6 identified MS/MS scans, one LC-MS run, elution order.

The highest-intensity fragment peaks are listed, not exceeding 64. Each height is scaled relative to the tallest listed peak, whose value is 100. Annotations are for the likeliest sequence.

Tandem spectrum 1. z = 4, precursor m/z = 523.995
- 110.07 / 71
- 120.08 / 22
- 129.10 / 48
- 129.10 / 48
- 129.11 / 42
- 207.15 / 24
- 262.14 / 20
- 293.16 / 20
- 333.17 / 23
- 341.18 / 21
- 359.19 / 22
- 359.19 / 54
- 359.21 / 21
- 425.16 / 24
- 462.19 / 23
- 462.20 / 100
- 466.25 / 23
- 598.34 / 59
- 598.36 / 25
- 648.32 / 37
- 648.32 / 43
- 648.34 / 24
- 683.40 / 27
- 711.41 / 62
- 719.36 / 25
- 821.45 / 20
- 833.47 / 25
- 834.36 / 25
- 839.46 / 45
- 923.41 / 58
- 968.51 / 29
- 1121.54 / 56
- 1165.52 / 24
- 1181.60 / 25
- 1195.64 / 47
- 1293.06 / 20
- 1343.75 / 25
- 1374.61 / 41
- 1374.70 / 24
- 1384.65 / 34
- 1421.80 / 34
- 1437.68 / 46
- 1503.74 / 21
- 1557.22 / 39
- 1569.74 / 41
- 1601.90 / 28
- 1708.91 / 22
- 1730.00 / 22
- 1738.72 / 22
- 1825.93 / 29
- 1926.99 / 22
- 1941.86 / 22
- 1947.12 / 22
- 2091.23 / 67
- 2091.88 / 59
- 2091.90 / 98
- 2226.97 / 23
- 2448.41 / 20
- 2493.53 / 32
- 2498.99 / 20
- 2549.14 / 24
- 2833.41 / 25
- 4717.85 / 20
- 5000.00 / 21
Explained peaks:
y2 262.14
y3-18 341.18
y3 359.19
y4 462.20
b6 598.34
b7 711.41
b8-18 821.45
y8 834.36
b8 839.46
b9 968.51
b13 1374.61
Rank 1: SPSRGLIQEM[+15.9949]SGDASVCPDK
P(correct): 0.90
Other candidates: none close
PTMs: oxidation on M10 | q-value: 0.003

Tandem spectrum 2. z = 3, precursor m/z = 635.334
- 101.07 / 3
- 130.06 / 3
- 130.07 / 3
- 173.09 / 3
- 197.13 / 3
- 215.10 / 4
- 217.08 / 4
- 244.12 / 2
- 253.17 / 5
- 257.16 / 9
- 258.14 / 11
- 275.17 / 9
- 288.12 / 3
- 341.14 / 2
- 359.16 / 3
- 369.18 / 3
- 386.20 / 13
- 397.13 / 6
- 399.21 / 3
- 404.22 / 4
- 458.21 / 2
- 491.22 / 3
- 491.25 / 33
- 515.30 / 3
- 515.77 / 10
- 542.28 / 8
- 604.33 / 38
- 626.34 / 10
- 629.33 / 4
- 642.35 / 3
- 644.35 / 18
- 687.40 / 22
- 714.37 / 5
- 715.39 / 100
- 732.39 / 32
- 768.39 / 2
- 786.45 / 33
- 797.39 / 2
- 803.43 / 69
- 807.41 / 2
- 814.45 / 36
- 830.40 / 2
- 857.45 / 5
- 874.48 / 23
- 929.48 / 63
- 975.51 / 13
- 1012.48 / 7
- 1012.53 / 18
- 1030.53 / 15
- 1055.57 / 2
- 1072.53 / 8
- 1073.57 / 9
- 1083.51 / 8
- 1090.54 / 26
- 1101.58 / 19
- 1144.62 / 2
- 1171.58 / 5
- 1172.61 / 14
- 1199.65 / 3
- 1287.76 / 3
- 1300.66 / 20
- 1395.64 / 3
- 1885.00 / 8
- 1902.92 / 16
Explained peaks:
imm(Q) 101.07
int(TA) 173.09
int(VD) 215.10
int(DT) 217.08
b2-17 253.17
y2-18 257.16
y2-17 258.14
y2 275.17
int(DTA) 288.12
int(DTAA) 359.16
y3-18 386.20
b7-17^2 399.21
y3 404.22
y4 491.25
b9^2 515.77
b10-18^2 542.28
y5 604.33
b5-18 626.34
precursor-18^3 629.33
b5 644.35
a6 687.40
y6-18 714.37
b6 715.39
y6 732.39
y7 803.43
b7 814.45
y8 874.48
b8 929.48
y9 975.51
b9-18 1012.53
b9 1030.53
y10-18 1072.53
y10 1090.54
b10 1101.58
y11-18 1171.58
b11 1172.61
b12 1300.66
Rank 1: LRSWTAVDTAAQISEQK
P(correct): 0.99
Other candidates: none close
PTMs: none | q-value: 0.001

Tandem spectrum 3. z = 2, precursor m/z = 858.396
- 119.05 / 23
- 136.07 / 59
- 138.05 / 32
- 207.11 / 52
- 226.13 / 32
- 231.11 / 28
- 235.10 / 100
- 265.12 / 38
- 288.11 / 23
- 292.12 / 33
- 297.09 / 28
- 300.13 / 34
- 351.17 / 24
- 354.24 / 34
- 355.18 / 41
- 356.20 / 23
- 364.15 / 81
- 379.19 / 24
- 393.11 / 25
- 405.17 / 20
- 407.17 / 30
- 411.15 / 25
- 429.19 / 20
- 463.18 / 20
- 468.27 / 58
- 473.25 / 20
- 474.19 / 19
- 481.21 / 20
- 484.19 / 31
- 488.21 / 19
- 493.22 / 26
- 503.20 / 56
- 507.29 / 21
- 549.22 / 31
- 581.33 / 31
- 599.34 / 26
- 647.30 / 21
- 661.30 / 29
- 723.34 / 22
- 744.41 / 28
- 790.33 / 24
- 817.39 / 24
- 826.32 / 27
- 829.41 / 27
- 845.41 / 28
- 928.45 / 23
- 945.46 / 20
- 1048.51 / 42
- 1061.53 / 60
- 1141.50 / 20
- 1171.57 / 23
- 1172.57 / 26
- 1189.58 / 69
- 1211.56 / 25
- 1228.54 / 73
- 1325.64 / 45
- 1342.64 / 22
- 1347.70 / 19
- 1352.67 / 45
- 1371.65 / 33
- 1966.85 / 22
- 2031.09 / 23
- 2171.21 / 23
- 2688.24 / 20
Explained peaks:
imm(Y) 136.07
b2 235.10
b3 364.15
y5 581.33
y6 744.41
y9 1061.53
y10-18 1171.57
y10-17 1172.57
y10 1189.58
y11 1352.67
Rank 1: YAEYQDTTYINHVV
P(correct): 0.90
Other candidates: none close
PTMs: none | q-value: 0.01

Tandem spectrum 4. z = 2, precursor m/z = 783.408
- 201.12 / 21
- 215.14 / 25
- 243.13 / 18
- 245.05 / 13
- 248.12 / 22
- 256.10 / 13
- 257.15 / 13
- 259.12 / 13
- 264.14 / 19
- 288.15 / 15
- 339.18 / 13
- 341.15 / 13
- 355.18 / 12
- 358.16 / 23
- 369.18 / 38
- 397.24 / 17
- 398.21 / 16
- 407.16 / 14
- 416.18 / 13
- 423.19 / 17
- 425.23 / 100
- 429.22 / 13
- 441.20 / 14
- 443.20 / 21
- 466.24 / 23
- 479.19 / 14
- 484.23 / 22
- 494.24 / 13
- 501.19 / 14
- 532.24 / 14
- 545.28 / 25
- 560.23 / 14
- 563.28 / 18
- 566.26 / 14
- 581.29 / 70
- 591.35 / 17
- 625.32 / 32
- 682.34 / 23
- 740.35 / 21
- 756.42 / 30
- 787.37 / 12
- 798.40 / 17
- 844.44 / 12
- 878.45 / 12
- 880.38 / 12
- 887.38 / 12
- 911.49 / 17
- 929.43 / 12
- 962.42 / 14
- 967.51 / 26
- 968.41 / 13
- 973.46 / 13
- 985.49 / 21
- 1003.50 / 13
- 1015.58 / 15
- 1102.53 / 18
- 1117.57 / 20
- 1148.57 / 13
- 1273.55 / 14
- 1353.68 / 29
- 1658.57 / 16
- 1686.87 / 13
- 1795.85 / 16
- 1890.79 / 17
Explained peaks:
a2 215.14
b2 243.13
b4 443.20
y5 484.23
y6-18 563.28
y6 581.29
b6-18 625.32
y7 682.34
b7 756.42
b9-18 967.51
b13 1353.68
Rank 1: LEEALSIQTPPSSPP
P(correct): 0.90
Other candidates: none close
PTMs: none | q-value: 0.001

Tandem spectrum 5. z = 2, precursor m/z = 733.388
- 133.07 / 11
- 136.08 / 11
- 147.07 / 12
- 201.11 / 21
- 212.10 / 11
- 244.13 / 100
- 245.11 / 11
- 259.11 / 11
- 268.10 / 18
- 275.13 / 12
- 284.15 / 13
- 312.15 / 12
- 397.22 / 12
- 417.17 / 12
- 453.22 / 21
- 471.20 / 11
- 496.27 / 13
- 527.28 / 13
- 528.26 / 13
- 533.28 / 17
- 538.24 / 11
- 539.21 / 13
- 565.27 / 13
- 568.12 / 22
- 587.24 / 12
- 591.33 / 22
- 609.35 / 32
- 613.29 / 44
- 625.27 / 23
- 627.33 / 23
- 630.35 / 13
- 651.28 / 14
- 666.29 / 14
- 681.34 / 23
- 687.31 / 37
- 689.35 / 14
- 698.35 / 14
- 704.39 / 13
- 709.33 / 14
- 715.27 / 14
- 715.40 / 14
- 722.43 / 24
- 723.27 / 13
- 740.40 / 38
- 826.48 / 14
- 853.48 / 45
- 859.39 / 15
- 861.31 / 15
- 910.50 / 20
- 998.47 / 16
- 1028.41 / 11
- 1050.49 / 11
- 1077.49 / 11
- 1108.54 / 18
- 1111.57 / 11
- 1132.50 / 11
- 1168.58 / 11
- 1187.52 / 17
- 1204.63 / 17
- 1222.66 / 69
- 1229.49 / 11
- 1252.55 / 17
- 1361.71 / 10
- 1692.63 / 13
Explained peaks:
y2 244.13
y6 613.29
b6 627.33
b7 740.40
b8 853.48
b9 910.50
b12-18 1204.63
b12 1222.66
Rank 1: MPPTTVILGPSQPQ
P(correct): 0.90
Other candidates: none close
PTMs: none | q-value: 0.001

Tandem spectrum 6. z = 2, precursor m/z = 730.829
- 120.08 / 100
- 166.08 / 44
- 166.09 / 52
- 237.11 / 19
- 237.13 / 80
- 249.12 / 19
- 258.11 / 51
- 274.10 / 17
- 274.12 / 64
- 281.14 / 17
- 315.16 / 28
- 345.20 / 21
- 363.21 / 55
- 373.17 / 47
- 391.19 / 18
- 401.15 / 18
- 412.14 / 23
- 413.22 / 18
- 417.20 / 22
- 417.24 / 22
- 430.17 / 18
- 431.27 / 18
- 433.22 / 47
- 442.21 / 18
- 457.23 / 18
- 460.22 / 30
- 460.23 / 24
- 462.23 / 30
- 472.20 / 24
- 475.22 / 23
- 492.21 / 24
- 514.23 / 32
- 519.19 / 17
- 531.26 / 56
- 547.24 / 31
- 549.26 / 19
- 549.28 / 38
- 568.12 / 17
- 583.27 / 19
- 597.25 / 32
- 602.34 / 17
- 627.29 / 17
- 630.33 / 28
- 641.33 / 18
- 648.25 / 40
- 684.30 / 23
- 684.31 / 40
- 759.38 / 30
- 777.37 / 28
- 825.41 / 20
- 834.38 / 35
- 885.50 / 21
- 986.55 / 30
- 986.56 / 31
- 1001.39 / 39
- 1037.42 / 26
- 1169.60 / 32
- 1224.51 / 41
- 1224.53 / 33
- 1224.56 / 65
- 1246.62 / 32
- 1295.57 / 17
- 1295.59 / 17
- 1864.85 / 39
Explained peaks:
imm(F) 120.08
y1 166.08
y2 237.13
b3-18 274.12
int(SGVA) 315.16
b4 391.19
b5 462.23
y5-18 492.21
b6-18 531.26
b6 549.26
y6 597.25
b7-18 630.33
b8-18 759.38
b8 777.37
b13 1224.53
b14 1295.57
Rank 1: FSGVASVESSSGEAF
P(correct): 0.99
Other candidates: none close
PTMs: none | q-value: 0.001

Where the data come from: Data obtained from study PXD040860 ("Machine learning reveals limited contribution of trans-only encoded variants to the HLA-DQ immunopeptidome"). Organism(s): Homo sapiens. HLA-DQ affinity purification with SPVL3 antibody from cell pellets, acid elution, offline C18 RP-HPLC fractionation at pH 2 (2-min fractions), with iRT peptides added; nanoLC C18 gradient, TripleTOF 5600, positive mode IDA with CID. Conditions of this sample: run type: fraction series; strain: IHW09052; material: HLA-homozygous B lymphoblastoid cells; medium: RPMI with 15% fetal bovine serum and sodium pyruvate; extract: HLA-DQ-bound peptides (SPVL3 antibody affinity eluate); fraction: RP-HPLC fraction 21. Proteolytic digestion was not part of the sample preparation. The peptides were measured on TripleTOF 5600.